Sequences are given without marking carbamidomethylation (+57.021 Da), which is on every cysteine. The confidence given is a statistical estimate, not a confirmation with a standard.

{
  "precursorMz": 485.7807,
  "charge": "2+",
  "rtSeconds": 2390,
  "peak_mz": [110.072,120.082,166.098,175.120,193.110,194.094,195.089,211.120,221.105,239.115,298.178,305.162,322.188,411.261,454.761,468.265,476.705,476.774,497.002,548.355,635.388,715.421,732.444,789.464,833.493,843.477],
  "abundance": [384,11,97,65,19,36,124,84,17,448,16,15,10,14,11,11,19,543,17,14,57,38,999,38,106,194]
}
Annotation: 175.12 (y1 +R) | 322.19 (y2 +F) | 548.36 (y4 +II) | 635.39 (y5 +S) | 732.44 (y6 +P) | 833.49 (y7 +T) | 239.12 (b2 +HT) | 305.16 (y2-NH3) | 715.42 (y6-NH3) | 221.11 (b2-H2O) | 211.12 (a2) | 476.77 (prec-H2O(2+)) | 298.18 (int PSI) | 411.26 (int PSII) | 110.07 (imm. H) | 120.08 (imm. F)
Candidate: HTPSIIFR
ID confidence: 99%
Calculated mass: 969.5396 Da
Explained intensity: 83%
Bond coverage: 6 of 7
Taxon: Homo sapiens
Precursor neutral mass: 969.547 Da
Order not shown by the fragments: none

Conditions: Taxon: Homo sapiens. Digestion of the proteins employed trypsin. Fragmentation = HCD.